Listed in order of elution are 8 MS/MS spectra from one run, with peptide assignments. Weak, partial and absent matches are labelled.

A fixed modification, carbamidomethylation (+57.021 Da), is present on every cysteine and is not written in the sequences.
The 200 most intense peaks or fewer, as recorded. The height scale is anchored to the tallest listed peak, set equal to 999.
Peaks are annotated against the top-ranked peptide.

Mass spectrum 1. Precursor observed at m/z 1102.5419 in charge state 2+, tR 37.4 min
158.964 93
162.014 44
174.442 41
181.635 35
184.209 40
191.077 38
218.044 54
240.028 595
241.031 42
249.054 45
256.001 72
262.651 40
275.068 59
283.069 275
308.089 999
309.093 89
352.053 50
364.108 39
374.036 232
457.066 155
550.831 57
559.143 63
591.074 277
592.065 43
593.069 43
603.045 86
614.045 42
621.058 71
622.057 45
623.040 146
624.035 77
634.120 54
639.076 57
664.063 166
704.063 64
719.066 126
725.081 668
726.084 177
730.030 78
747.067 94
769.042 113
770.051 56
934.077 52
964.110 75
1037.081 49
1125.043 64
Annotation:
y_2 +CE 308.089
y_2 13C 309.093
Assignment: AMEILGNLSKVEDNGVLICE
Confidence: 60%
Runners-up: VDLEEWEHVTCM(+15.99)KTVALK [5%]; other [35%]

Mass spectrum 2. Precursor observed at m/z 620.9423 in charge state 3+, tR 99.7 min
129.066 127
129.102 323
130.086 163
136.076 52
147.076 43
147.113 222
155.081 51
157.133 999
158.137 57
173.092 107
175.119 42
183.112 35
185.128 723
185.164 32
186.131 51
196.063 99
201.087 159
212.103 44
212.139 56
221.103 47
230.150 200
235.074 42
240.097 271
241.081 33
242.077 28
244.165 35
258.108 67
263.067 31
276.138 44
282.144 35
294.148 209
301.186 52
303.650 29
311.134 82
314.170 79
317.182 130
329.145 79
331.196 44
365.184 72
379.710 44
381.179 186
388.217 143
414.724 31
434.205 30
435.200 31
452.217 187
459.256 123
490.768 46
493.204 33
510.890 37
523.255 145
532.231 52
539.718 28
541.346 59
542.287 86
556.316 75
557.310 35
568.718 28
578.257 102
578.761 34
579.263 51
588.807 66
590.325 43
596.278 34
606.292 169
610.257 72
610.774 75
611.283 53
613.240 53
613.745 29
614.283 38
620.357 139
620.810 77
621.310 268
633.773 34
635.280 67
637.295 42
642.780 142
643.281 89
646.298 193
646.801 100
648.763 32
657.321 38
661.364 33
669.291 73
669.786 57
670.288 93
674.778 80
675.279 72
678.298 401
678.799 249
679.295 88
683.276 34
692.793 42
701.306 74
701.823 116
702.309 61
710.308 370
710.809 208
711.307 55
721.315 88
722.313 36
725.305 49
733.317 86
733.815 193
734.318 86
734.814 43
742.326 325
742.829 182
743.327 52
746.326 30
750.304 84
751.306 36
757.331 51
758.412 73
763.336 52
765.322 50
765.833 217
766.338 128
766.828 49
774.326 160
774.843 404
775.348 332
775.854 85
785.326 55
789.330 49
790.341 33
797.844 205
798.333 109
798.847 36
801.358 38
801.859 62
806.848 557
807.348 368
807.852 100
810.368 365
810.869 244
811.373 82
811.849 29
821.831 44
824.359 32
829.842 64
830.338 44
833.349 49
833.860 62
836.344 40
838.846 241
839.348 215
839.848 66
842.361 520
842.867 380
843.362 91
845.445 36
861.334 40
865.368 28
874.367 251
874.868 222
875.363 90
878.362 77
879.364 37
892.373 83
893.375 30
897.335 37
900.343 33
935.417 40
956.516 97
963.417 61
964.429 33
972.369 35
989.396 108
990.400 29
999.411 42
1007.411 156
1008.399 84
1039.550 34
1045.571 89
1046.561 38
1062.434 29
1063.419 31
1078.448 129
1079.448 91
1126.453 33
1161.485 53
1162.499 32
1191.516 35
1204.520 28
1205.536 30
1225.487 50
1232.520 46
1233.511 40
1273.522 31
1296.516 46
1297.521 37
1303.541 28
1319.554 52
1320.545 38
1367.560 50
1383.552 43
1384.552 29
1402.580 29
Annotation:
y_1 +K 147.113
y_3 +AM(+31.99) 381.179
y_4 +A 452.217
y_5 +A 523.255
y_6 +M(+15.99) 670.288
y_8 +DD 900.343
y_10²⁺ +RY 610.257
y_11²⁺ +E 674.778
y_13²⁺ +QA 774.326
y_14²⁺ +E 838.846
y_15²⁺ +A 874.367
b_2 +LA 185.128
b_3 +E 314.170
b_10 1191.516
y_1-H2O 129.102
y_1-NH3 130.086
y_4-H2O 434.205
y_6-CH4SO 606.292
y_7-CH4SO 721.315
y_8-CH4SO 836.344
y_9-CH4SO 999.411
y_10-CH4SO²⁺ 578.257
y_11-CH4SO²⁺ 642.780
y_13-CH4SO²⁺ 742.326
y_13-H2O²⁺ 765.322
y_14-CH4SO²⁺ 806.848
y_14-H2O²⁺ 829.842
y_15-CH4SO²⁺ 842.361
y_15-H2O²⁺ 865.368
a_2 157.133
int(AEQ-H2O) 311.134
int(AEQ) 329.145
int(RYD) 435.200
immonium Y 136.076
a_2 13C 158.137
b_2 13C 186.131
y_10-CH4SO²⁺ 13C 578.761
y_11-CH4SO²⁺ 13C 643.281
y_11²⁺ 13C 675.279
y_7-CH4SO 13C 722.313
y_13-CH4SO²⁺ 13C 742.829
y_13-CH4SO²⁺ 13C2 743.327
y_14-CH4SO²⁺ 13C 807.348
y_14-CH4SO²⁺ 13C2 807.852
y_14-H2O²⁺ 13C 830.338
y_14²⁺ 13C 839.348
y_14²⁺ 13C2 839.848
y_15-CH4SO²⁺ 13C 842.867
y_15-CH4SO²⁺ 13C2 843.362
y_15²⁺ 13C 874.868
y_15²⁺ 13C2 875.363
Assignment: LAEQAERYDDM(+15.99)AAAM(+31.99)K
Confidence: 90%
Runners-up: none close

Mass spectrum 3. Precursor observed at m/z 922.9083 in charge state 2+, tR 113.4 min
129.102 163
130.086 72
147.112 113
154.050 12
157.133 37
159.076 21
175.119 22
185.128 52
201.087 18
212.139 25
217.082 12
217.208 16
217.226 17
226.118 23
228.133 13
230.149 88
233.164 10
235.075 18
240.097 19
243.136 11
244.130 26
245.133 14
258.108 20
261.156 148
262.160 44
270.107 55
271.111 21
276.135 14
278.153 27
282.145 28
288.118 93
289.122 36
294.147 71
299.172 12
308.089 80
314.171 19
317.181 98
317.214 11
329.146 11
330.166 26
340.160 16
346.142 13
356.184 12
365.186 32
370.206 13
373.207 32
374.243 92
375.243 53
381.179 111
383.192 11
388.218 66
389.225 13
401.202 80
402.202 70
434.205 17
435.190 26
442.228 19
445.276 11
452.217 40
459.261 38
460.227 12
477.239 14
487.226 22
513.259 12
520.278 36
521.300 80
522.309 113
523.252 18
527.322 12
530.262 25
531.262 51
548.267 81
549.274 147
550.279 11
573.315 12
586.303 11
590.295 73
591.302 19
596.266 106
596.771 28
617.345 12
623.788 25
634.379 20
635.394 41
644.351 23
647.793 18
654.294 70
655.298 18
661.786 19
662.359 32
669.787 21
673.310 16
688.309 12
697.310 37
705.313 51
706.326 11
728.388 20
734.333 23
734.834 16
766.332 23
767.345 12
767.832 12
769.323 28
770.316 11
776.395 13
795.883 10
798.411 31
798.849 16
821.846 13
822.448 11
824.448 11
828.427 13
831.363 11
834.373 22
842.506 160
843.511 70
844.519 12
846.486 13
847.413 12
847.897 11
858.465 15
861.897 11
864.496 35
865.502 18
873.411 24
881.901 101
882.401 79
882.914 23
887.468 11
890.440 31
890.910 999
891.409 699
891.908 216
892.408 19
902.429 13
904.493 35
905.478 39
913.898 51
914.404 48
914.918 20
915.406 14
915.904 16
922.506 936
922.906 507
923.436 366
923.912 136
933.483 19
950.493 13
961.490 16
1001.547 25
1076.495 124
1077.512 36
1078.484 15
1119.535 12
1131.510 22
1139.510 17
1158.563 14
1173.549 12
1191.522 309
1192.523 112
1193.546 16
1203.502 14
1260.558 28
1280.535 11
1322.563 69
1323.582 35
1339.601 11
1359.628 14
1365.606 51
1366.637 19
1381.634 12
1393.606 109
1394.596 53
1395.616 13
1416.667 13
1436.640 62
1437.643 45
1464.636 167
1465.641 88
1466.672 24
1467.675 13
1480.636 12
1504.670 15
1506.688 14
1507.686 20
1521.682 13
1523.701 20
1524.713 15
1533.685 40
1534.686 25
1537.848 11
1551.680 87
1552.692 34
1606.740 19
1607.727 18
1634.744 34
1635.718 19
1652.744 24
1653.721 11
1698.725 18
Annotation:
y_1 +K 147.112
y_2 +M(+15.99) 294.147
y_3 +S 381.179
y_4 +A 452.217
y_5 +A 523.252
y_6 +M 654.294
y_7 +D 769.323
y_10 +RYD 1203.502
y_13²⁺ +QAE 766.332
b_2 +LA 185.128
b_3 +E 314.171
b_4 +Q 442.228
b_5 +A 513.259
b_7 +ER 798.411
b_9 +YD 1076.495
b_10 +D 1191.522
b_10²⁺ 596.266
b_11 +M 1322.563
b_11²⁺ 661.786
b_12 +A 1393.606
b_12²⁺ 697.310
b_13 +A 1464.636
b_14 +S 1551.680
b_15 +M(+15.99) 1698.725
y_1-H2O 129.102
y_1-NH3 130.086
y_2-CH4SO 230.149
y_2-H2O 276.135
y_3-CH4SO 317.181
y_4-CH4SO 388.218
y_4-H2O 434.205
y_4-NH3 435.190
y_6-CH4SO 590.295
y_10-CH4SO 1139.510
y_13-CH4SO²⁺ 734.333
y_14-H2O²⁺ 821.846
b_12-H2O²⁺ 688.309
b_14-H2O²⁺ 767.345
b_14-NH3²⁺ 767.832
a_2 157.133
a_12 1365.606
a_13 1436.640
precursor-CH4SO²⁺ 890.910
precursor-H2O²⁺ 913.898
precursor²⁺ 922.906
int(AEQ) 329.146
y_4-CH4SO 13C 389.225
y_6-CH4SO 13C 591.302
b_10²⁺ 13C 596.771
y_6 13C 655.298
y_13-CH4SO²⁺ 13C 734.834
precursor-CH4SO²⁺ 13C 891.409
precursor-CH4SO²⁺ 13C2 891.908
precursor-CH4SO²⁺ 13C3 892.408
precursor-H2O²⁺ 13C 914.404
b_10 13C 1192.523
a_13 13C 1437.643
b_13 13C 1465.641
b_14 13C 1552.692
Assignment: LAEQAERYDDMAASM(+15.99)K
Confidence: 85%
Runners-up: other [15%]

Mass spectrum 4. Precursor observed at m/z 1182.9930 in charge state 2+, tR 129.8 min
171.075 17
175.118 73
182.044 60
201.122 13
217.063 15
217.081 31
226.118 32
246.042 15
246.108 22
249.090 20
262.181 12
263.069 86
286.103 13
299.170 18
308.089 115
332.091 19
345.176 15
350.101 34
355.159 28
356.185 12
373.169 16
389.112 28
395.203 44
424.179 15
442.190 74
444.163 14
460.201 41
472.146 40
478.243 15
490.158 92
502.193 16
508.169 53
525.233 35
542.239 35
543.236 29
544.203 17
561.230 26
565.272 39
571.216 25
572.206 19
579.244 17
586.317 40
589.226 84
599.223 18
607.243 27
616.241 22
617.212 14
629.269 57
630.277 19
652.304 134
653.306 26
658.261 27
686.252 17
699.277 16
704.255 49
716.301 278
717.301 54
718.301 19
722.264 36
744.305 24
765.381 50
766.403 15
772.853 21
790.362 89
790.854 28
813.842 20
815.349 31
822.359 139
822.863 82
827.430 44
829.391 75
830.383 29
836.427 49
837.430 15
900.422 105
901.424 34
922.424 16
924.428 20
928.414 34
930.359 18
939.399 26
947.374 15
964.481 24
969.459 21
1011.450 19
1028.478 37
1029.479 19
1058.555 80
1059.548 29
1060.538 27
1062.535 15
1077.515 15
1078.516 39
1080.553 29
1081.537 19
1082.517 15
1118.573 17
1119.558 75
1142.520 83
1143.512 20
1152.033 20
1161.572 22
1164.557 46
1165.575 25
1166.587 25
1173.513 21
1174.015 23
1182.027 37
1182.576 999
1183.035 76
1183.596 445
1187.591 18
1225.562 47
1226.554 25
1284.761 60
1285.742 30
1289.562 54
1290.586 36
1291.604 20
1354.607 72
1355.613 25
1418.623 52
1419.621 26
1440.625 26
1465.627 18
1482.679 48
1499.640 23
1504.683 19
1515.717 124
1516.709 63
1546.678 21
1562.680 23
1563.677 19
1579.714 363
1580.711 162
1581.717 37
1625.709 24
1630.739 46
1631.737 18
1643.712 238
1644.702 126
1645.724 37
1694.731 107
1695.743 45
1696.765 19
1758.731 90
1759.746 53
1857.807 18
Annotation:
y_1 +R 175.118
y_3 +GY 395.203
y_11 1289.562
y_14 +PQE 1643.712
y_14²⁺ 822.359
y_15 +D 1758.731
y_16 +V 1857.807
b_2 +DM(+15.99) 263.069
b_3 +S 350.101
b_5 +GT 508.169
b_6 +V 607.243
b_7 +D 722.264
b_9 +PQ 947.374
y_14-H2O 1625.709
y_14-NH3²⁺ 813.842
b_3-CH4SO 286.103
b_3-H2O 332.091
b_4-H2O 389.112
b_5-H2O 490.158
b_6-CH4SO 543.236
b_6-H2O 589.226
b_7-H2O 704.255
a_6 579.244
int(SGT) 246.108
int(SGTV) 345.176
int(PQE) 355.159
int(GTVD) 373.169
y_14²⁺ 13C 822.863
y_14 13C 1644.702
y_15 13C 1759.746
Assignment: DM(+15.99)SGTVDPQEM(+31.99)NQAISSMGYR
Confidence: 45%
Runners-up: DM(+15.99)SGTVDPQEMNQAISSM(+31.99)GYR [40%]; other [15%]

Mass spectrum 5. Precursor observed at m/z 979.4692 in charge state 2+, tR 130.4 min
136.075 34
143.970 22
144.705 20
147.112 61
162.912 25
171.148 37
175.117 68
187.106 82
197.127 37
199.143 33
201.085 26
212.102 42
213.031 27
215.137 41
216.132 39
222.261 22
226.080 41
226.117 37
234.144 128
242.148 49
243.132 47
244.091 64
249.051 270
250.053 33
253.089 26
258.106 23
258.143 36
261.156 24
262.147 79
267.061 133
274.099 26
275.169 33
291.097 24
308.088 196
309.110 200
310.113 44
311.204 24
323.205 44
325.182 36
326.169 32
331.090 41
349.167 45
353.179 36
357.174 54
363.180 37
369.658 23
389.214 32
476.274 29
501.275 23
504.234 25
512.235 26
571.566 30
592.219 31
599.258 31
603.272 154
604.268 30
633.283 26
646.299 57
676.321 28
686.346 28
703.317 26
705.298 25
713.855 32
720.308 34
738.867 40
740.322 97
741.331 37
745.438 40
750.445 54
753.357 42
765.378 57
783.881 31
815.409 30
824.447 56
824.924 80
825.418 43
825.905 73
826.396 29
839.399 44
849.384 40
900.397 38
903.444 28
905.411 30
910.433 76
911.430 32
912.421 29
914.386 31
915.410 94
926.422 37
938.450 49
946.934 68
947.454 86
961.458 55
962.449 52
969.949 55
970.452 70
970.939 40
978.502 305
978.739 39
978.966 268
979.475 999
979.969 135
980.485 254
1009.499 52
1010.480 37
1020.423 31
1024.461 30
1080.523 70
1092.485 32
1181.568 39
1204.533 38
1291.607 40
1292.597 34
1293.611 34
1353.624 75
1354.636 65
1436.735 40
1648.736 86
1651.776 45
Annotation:
y_1 +R 175.117
y_2 +S 262.147
y_5 +PED 603.272
y_6 +H 740.322
y_7 +V 839.399
y_8 +A 910.433
y_9 +V 1009.499
y_10 +A 1080.523
y_11 +T 1181.568
y_13 +GD 1353.624
b_2 +IE 243.132
y_16-NH3²⁺ 849.384
b_3-H2O 326.169
a_2 215.137
precursor-H2O²⁺ 969.949
precursor²⁺ 978.966
y_6 13C 741.331
y_8 13C 911.430
precursor-H2O²⁺ 13C 970.452
precursor²⁺ 13C 979.475
precursor²⁺ 13C2 979.969
y_13 13C 1354.636
Assignment: IETM(+15.99)LGDTAVAVHPEDSR with an M+1 precursor
Confidence: 99%
Runners-up: none close

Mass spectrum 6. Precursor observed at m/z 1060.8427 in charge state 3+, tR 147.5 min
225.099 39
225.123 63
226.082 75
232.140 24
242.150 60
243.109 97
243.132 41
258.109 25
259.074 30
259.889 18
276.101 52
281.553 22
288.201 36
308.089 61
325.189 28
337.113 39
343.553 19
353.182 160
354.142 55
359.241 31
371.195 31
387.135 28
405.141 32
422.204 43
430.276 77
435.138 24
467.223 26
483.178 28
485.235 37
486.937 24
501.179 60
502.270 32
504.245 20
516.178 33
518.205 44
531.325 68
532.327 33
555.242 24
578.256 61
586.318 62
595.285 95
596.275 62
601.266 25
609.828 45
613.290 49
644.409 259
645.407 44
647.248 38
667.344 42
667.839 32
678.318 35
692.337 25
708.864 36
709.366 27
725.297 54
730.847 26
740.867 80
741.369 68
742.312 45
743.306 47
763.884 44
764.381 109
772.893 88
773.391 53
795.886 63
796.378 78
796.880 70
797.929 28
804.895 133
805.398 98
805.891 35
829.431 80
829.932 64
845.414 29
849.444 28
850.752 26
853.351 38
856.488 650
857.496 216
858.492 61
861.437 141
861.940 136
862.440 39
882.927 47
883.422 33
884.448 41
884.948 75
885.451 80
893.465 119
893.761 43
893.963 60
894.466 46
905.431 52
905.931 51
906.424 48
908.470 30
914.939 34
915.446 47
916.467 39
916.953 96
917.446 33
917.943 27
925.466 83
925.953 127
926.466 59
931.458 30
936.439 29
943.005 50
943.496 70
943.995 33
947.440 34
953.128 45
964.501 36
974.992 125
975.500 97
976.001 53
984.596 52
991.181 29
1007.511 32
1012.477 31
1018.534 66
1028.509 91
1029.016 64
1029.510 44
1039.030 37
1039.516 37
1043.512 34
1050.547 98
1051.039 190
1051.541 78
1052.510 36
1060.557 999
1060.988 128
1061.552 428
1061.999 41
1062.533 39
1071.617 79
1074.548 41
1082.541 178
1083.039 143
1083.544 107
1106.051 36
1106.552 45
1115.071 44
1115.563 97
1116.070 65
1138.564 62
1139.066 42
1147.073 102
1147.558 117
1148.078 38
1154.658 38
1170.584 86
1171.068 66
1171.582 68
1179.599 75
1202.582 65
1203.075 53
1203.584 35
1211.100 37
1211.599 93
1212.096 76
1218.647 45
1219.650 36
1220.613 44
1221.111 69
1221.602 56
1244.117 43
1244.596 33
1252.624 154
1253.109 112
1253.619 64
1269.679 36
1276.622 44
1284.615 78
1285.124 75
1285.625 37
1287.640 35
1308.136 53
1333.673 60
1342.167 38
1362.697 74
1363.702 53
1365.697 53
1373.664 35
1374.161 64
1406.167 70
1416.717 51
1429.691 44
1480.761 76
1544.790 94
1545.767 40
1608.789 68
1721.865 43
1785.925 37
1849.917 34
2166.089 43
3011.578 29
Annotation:
y_2 +LR 288.201
y_3 +A 359.241
y_4 +A 430.276
y_5 +T 531.325
y_6 +L 644.409
y_8 +PD 856.488
y_9 +K 984.596
y_10 +S 1071.617
y_13²⁺ +MDM(+31.99) 740.867
y_14 +Q 1608.789
y_14²⁺ 804.895
y_15 +I 1721.865
y_15²⁺ 861.437
y_16 +Q 1849.917
y_16²⁺ 925.466
y_17²⁺ +V 974.992
y_18²⁺ +Q 1039.030
y_19²⁺ +S 1082.541
y_20²⁺ +E 1147.073
y_21²⁺ +Q 1211.100
y_22²⁺ +M(+15.99) 1284.615
b_2 +EL 243.132
b_3 +Q 371.195
b_4 +N 485.235
b_5 +Q 613.290
y_14-H2O²⁺ 795.886
y_14-NH3²⁺ 796.378
y_16-H2O²⁺ 916.467
y_16-NH3²⁺ 916.953
y_20-NH3²⁺ 1138.564
y_21-NH3²⁺ 1202.582
b_2-H2O 225.123
b_3-H2O 353.182
b_4-H2O 467.223
b_5-H2O 595.285
b_5-NH3 596.275
b_6-H2O 742.312
b_6-NH3 743.306
precursor-CH4SO³⁺ 1039.516
int(LQ) 242.150
int(QN) 243.109
int(QE) 258.109
int(QM(+15.99)) 276.101
int(QNQM(+15.99)) 518.205
y_5 13C 532.327
y_6 13C 645.407
y_13²⁺ 13C 741.369
y_14-NH3²⁺ 13C 796.880
y_14²⁺ 13C 805.398
y_8 13C 857.496
y_8 13C2 858.492
y_15²⁺ 13C 861.940
y_15²⁺ 13C2 862.440
y_17²⁺ 13C 975.500
y_17²⁺ 13C2 976.001
y_19²⁺ 13C 1083.039
y_19²⁺ 13C2 1083.544
y_20-NH3²⁺ 13C 1139.066
y_21-NH3²⁺ 13C 1203.075
y_21-NH3²⁺ 13C2 1203.584
y_21²⁺ 13C 1211.599
y_21²⁺ 13C2 1212.096
y_22²⁺ 13C 1285.124
y_22²⁺ 13C2 1285.625
Assignment: ELQNQM(+15.99)QESQVQIQMDM(+31.99)SKPDLTAALR
Confidence: 50%
Runners-up: ELQNQM(+15.99)QESQVQIQM(+31.99)DMSKPDLTAALR [40%]

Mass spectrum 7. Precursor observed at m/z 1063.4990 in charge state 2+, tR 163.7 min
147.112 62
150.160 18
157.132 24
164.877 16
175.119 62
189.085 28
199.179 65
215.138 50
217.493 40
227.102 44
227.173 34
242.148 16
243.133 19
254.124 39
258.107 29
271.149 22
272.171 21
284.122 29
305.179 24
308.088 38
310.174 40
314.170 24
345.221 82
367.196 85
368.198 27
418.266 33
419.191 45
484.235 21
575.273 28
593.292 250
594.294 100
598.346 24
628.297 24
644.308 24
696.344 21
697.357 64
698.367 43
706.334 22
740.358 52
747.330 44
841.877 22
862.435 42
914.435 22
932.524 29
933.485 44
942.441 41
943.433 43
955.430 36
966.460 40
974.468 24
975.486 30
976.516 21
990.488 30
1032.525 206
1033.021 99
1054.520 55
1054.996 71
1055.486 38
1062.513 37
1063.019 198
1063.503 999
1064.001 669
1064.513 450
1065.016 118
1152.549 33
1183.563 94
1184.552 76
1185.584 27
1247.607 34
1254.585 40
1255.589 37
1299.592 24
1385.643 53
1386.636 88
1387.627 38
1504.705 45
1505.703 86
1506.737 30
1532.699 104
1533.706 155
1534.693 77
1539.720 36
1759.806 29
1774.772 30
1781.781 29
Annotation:
y_1 +K 147.112
y_2 +Y 310.174
y_3 +G 367.196
y_5 +PE 593.292
y_6 +F 740.358
y_8 +AM 942.441
y_11 +ELD 1299.592
b_2 +NR 271.149
b_6 697.357
b_8 +EE 955.430
b_10 +LD 1183.563
b_11 +A 1254.585
b_12 +M 1385.643
b_13 +F 1532.699
y_5-H2O 575.273
y_10-H2O 1152.549
b_2-NH3 254.124
a_13 1504.705
int(PEG) 284.122
y_3 13C 368.198
y_5 13C 594.294
b_11 13C 1255.589
b_12 13C 1386.636
a_13 13C 1505.703
b_13 13C 1533.706
Assignment: NRPLTDEELDAMFPEGYK with an M+1 precursor
Confidence: 99%
Runners-up: none close

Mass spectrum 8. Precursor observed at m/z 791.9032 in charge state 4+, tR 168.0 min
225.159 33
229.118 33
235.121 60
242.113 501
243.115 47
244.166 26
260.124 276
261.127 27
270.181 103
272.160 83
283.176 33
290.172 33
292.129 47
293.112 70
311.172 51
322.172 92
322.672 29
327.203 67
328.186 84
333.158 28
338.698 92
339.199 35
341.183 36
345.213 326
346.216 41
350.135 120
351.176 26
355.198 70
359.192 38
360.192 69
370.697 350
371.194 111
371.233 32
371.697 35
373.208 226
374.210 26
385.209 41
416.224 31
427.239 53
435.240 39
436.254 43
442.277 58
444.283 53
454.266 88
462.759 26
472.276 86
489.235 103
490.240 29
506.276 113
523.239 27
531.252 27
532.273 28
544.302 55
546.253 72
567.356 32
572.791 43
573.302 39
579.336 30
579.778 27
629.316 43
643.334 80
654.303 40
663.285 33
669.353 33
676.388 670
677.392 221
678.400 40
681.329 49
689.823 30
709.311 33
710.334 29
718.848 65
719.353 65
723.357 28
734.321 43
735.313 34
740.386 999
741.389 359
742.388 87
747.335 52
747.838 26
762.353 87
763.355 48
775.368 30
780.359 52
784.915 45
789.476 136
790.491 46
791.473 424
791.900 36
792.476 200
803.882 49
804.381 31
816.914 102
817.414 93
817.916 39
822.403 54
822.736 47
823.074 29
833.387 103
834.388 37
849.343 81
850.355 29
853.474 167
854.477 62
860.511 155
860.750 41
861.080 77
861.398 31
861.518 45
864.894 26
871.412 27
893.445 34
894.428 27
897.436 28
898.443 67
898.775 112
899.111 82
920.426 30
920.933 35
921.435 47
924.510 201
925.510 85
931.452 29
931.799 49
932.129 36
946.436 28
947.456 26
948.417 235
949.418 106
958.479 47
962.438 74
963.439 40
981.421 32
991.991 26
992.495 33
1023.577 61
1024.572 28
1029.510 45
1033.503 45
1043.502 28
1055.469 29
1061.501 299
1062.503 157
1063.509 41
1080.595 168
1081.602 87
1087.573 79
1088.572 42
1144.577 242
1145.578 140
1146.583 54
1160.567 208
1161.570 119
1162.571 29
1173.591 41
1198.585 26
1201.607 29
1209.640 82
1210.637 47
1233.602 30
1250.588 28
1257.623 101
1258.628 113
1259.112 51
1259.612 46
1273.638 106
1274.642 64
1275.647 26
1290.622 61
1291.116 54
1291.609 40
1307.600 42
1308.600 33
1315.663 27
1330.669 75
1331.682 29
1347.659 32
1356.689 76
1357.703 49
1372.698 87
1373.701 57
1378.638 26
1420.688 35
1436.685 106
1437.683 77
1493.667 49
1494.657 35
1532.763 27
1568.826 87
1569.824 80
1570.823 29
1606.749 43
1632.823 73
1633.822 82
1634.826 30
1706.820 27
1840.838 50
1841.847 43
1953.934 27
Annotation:
y_3 +IM(+15.99)R 435.240
y_4 +A 506.276
y_5 +H 643.334
y_5²⁺ 322.172
y_6 +P 740.386
y_6²⁺ 370.697
y_7 +L 853.474
y_7²⁺ 427.239
y_8 +A 924.510
y_8²⁺ 462.759
y_9 +Y 1087.573
y_10 +G 1144.577
y_10²⁺ 572.791
y_11 +E 1273.638
y_12 +Y 1436.685
y_12²⁺ 718.848
y_14 +PV 1632.823
y_14²⁺ 816.914
y_17²⁺ +HNV 991.991
y_18²⁺ +T(-18.01) 1033.503
y_23³⁺ 822.403
y_24²⁺ +D 1290.622
y_24³⁺ 860.750
y_25³⁺ +L 898.443
y_26³⁺ +V 931.452
b_3 +TTG 260.124
b_4 +I 373.208
b_5 +V 472.276
b_16 1532.763
y_4-CH4SO 442.277
y_5-CH4SO 579.336
y_5-CH4SO²⁺ 290.172
y_6-CH4SO 676.388
y_6-NH3 723.357
y_6-CH4SO²⁺ 338.698
y_7-CH4SO 789.476
y_8-CH4SO 860.511
y_9-CH4SO 1023.577
y_10-CH4SO 1080.595
y_11-CH4SO 1209.640
y_12-CH4SO 1372.698
y_12-NH3²⁺ 710.334
y_14-CH4SO 1568.826
y_14-CH4SO²⁺ 784.915
y_21-NH3²⁺ 1160.567
b_3-H2O 242.113
b_4-H2O 355.198
b_5-H2O 454.266
b_6-H2O 567.356
b_27-H2O²⁺ 1356.689
a_4 345.213
a_5 444.283
precursor⁴⁺ 791.900
int(LD) 229.118
int(PH) 235.121
int(IM(+15.99)) 261.127
int(GIV) 270.181
int(TGI) 272.160
int(GYA) 292.129
int(YE) 293.112
int(NVP) 311.172
int(VLD) 328.186
int(YEG) 350.135
int(HNV) 351.176
int(PVY) 360.192
int(PVYE) 489.235
int(PVYEG) 546.253
b_3-H2O 13C 243.115
y_5²⁺ 13C 322.672
y_6-CH4SO²⁺ 13C 339.199
a_4 13C 346.216
b_4 13C 374.210
int(PVYE) 13C 490.240
y_6-CH4SO 13C 677.392
y_6-CH4SO 13C2 678.400
y_12²⁺ 13C 719.353
y_6 13C 741.389
y_6 13C2 742.388
y_14²⁺ 13C 817.414
y_14²⁺ 13C2 817.916
y_23³⁺ 13C 822.736
y_23³⁺ 13C2 823.074
y_7 13C 854.477
y_24³⁺ 13C 861.080
y_25³⁺ 13C 898.775
y_25³⁺ 13C2 899.111
y_8 13C 925.510
y_17²⁺ 13C 992.495
y_9-CH4SO 13C 1024.572
y_10-CH4SO 13C 1081.602
y_9 13C 1088.572
y_10 13C 1145.578
y_10 13C2 1146.583
y_11-CH4SO 13C 1210.637
y_11 13C 1274.642
y_11 13C2 1275.647
y_24²⁺ 13C 1291.116
y_24²⁺ 13C2 1291.609
y_12-CH4SO 13C 1373.701
y_12 13C 1437.683
y_14-CH4SO 13C 1569.824
y_14-CH4SO 13C2 1570.823
y_14 13C 1633.822
y_14 13C2 1634.826
Assignment: TTGIVLDAGDGVT(-18.01)HNVPVYEGYALPHAIM(+15.99)R
Confidence: 40%
Runners-up: TTGIVLD(-18.01)AGDGVTHNVPVYEGYALPHAIM(+15.99)R [25%]; TTGIVLDAGD(-18.01)GVTHNVPVYEGYALPHAIM(+15.99)R [25%]; other [10%]

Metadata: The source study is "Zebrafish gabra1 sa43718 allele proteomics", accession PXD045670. The sample comes from Danio rerio. The sample: material: whole brain homogenate. The proteins had been digested by trypsin. Acquisition was done on Q Exactive.